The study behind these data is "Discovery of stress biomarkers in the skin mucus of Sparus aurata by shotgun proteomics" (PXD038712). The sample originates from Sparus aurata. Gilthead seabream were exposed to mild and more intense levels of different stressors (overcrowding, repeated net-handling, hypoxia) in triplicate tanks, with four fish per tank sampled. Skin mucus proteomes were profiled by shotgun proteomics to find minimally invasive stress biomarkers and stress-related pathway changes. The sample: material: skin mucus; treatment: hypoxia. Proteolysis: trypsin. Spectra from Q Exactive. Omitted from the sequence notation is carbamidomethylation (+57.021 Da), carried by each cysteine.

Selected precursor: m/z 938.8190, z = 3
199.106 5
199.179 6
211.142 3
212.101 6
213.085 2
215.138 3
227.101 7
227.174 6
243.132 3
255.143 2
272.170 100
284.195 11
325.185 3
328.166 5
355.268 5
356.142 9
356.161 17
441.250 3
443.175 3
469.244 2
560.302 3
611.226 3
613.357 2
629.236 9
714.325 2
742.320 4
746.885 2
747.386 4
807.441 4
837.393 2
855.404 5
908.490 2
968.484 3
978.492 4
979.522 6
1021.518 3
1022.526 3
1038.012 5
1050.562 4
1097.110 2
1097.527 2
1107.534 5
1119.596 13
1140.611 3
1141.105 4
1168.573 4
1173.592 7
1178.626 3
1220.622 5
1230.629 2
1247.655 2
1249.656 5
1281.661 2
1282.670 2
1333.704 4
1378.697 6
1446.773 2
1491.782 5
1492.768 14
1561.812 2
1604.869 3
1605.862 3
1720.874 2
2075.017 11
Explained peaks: {"272.170": "y2", "613.357": "y5", "807.441": "y7", "908.490": "y8", "979.522": "y9", "1050.562": "y10", "1178.626": "y11", "1249.656": "y12", "1378.697": "y13", "1491.782": "y14", "1604.869": "y15", "1173.592": "y22^2", "356.161": "b3", "469.244": "b4", "255.143": "y2-NH3", "328.166": "a3", "441.250": "a4", "199.106": "internal-PE-CO", "199.179": "internal-LL-CO", "211.142": "internal-LP", "213.085": "internal-DP", "215.138": "internal-LE-CO", "227.101": "internal-PE", "227.174": "internal-LL", "243.132": "internal-LE", "356.142": "internal-PEE", "443.175": "internal-PEES", "629.236": "internal-PEESAD", "1605.862": "y15 M+1"}
Match: [Gln->pyro-Glu]-QMLLPEESADLLLEAQAATGHIIDPR (99%)
Calculated mass: 2813.4269 Da; Precursor error: +2.9 ppm; Bond coverage: 13 of 25; Source protein: Desmoplakin b (LOC115591463, A0A671W225); Residues: 2013-2038; Protein's organism: Sparus aurata